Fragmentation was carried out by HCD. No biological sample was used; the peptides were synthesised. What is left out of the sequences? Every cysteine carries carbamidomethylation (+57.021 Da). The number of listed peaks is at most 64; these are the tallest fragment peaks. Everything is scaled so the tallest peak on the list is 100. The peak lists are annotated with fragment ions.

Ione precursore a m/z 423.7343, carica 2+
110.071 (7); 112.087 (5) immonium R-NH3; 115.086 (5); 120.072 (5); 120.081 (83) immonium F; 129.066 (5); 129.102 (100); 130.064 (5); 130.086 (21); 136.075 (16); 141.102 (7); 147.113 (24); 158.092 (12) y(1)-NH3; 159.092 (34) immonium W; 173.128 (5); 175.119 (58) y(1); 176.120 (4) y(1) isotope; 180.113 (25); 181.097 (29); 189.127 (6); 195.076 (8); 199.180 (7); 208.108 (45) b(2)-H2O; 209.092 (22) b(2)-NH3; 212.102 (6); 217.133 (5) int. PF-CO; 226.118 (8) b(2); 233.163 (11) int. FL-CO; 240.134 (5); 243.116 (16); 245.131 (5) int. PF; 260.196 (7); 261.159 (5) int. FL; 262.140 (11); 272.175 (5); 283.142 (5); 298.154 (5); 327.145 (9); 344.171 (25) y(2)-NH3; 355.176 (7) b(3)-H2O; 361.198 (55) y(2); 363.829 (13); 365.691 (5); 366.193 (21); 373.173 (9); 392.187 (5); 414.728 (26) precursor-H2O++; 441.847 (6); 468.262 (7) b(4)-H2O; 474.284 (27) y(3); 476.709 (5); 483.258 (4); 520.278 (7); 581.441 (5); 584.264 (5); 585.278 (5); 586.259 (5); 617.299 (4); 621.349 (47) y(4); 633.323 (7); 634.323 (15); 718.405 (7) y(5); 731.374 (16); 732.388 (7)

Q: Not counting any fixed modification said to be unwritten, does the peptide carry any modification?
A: No modifications to list.

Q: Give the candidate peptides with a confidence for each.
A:
- QPFLWR [99%]

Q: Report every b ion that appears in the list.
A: b2.